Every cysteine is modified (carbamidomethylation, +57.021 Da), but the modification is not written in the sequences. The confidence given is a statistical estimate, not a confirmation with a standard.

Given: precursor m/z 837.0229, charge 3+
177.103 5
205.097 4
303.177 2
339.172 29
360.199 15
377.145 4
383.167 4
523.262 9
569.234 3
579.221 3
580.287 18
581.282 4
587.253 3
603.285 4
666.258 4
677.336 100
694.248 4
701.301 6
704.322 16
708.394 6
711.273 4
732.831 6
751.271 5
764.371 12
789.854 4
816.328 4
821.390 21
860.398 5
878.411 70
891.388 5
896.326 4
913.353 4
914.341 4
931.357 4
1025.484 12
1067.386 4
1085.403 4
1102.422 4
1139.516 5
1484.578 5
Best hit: GFGDGYNGYGGGPGGGNFGGSPGYGGGR(me)
Certainty: secure, 99%
Chemical formula: C109H145N33O37
Precursor mass error: -0.4 ppm
Bonds covered: 16 of 27
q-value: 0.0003
Protein match: Heterogeneous nuclear ribonucleoproteins A2/B1 (HNRNPA2B1, P22626)
Measured neutral mass: 2508.047 Da
Matched peaks:
mz,ion
677.336,y7
878.411,y10
339.172,y7^2
821.390,y9
580.287,y6
704.322,y16^2
360.199,y4
1025.484,y11
764.371,y8
523.262,y5
732.831,y17^2
1139.516,y12
177.103,a2
860.398,y10-H2O
751.271,b8-NH3
891.388,y21-NH3^2
1484.578,b17
205.097,b2
931.357,b9
789.854,y19^2
913.353,b9-H2O
694.248,b7-NH3
1085.403,b12-NH3
383.167,int. PGGGN
377.145,b4
711.273,b7
1102.422,b12
579.221,b6-H2O
303.177,y3

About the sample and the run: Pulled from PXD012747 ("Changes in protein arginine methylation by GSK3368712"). Sample from Homo sapiens. The protease here was trypsin. Tandem mass spectra were obtained by HCD.